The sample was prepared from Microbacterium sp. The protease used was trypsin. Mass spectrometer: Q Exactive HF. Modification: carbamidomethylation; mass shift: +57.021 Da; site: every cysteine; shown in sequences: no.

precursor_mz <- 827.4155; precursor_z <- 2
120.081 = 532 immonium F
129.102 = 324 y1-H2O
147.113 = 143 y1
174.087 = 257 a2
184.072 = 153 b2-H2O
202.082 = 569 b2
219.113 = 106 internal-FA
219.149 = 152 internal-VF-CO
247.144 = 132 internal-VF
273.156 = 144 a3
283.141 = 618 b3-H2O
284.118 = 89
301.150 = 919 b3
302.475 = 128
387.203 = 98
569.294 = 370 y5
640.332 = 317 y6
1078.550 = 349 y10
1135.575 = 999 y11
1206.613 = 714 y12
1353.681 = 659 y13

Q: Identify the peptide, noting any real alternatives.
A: NSVFAGPNNIAYSATK
How sure: 0.99

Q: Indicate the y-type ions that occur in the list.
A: y1, y5, y6, y10, y11, y12 and y13.

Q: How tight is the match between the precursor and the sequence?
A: Using the theoretical m/z of 827.4152, one obtains an error of +0.4 ppm.